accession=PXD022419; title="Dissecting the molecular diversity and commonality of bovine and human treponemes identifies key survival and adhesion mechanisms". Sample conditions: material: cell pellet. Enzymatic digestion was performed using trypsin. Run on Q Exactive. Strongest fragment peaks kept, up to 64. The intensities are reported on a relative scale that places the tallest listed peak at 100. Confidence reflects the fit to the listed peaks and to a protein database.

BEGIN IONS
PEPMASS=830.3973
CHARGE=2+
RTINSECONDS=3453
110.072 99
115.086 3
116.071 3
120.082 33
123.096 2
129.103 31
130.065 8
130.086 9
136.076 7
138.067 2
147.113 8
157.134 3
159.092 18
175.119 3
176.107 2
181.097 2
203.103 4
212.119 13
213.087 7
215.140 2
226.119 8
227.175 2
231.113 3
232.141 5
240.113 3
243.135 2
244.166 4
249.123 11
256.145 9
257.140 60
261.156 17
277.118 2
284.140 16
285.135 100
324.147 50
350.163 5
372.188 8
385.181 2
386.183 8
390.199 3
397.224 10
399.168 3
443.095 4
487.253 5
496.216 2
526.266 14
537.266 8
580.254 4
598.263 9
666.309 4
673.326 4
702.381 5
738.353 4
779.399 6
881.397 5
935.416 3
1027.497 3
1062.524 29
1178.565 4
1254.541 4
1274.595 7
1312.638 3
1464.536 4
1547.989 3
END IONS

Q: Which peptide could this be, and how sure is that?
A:
1. HFTPDPWLEFENK [99%]

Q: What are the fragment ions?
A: 285.135 is b2, 110.072 is immonium H, 257.140 is a2, 120.082 is immonium F, 129.103 is y1-H2O, 1062.524 is y8, 159.092 is immonium W, 261.156 is y2, 284.140 is int. PW, 526.266 is int. PWLE, 249.123 is int. FT, 397.224 is int. PWL, 130.086 is y1-NH3, 256.145 is int. PW-CO, 598.263 is b5, 537.266 is y4, 147.113 is y1, 372.188 is y3-H2O, 386.183 is b3, 1274.595 is y10, 213.087 is int. PD, 779.399 is y6, 881.397 is b7, 666.309 is y5, 580.254 is b5-H2O, 231.113 is int. FT-H2O, 399.168 is int. DPW, 390.199 is y3, 277.118 is int. EF, 496.216 is int. PDPW, 215.140 is int. LE-CO, 243.135 is int. LE

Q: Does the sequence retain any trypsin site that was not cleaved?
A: Count: 0.